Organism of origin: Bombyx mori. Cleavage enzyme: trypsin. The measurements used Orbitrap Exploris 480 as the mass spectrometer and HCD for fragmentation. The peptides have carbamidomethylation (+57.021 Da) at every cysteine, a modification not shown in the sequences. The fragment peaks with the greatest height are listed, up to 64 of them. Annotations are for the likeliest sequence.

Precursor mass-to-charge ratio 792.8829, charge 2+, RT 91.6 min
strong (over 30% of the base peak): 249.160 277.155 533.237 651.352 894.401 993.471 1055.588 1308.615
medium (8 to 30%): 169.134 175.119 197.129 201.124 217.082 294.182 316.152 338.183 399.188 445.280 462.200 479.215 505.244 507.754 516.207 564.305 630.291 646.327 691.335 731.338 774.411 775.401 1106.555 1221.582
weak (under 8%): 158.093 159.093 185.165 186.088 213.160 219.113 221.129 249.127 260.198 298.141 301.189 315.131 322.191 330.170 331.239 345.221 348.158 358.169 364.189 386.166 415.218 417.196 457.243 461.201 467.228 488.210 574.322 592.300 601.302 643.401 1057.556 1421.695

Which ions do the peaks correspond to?
y1: 175.119
y2: 338.183
y3: 467.228
y4: 630.291
y5: 731.338
y6: 894.401
y7: 993.471
y8: 1106.555
y9: 1221.582
y10: 1308.615
y11: 1421.695
b2: 277.155
b3: 364.189
b4: 479.215
b5: 592.300
y1-NH3: 158.093
b4-H2O: 461.201
a2: 249.160
a5: 564.305
int IV-CO: 185.165
int LS: 201.124
int IV: 213.160
int LSD-H2O: 298.141
int LSD: 316.152
int SDIV: 415.218

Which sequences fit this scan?
YLSDIVYTYEYR, 99%

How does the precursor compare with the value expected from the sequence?
Calculated m/z 792.8827 implies an error of +0.3 ppm.

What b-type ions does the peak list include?
b2, b3, b4 and b5.